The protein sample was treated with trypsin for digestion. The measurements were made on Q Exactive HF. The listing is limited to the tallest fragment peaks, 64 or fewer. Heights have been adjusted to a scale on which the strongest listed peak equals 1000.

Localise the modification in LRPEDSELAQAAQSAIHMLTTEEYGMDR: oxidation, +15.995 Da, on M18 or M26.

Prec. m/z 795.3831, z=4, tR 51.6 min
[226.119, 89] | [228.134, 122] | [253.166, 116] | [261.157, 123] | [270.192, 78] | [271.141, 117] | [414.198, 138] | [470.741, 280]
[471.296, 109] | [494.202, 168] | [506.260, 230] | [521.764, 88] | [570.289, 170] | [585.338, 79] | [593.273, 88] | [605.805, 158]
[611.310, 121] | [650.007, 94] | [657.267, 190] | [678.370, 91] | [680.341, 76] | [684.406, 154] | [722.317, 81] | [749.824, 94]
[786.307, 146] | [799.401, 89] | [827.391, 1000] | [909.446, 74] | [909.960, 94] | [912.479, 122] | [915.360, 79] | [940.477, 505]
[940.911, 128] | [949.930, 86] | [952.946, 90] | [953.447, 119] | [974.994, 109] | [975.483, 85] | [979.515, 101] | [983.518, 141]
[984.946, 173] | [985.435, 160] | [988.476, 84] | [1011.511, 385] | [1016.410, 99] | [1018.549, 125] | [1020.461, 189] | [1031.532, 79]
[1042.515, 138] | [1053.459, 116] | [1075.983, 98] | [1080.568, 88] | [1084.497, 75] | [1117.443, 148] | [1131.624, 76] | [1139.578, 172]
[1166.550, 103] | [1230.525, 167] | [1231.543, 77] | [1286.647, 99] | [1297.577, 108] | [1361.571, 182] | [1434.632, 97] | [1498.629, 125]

M26 accounts for y4 at 494.202, y5 at 657.267 and y10 at 1230.525, which M18 cannot do. It is on M26, making the peptide LRPEDSELAQAAQSAIHMLTTEEYGM(ox)DR.

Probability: 0.99
Annotated peaks:
253.166  b2-17
270.192  b2
271.141  internal-AQA
414.198  b7^2
470.741  b8^2
494.202  y4
506.260  b9^2
570.289  b10^2
605.805  b11^2
611.310  b5
657.267  y5
680.341  b6-18
749.824  y12^2
786.307  y6
799.401  a7
827.391  b7
912.479  a8
915.360  y7
940.477  b8
940.911  y16-17^2
952.946  y17-64^2
953.447  y17-64^2 iso1
974.994  b18^2
983.518  a9
984.946  y17^2
1011.511  b9
1016.410  y8
1020.461  y18^2
1031.532  b19^2
1075.983  y19-17^2
1084.497  y19^2
1117.443  y9
1139.578  b10
1230.525  y10
1297.577  y11-64
1361.571  y11
1434.632  y12-64
1498.629  y12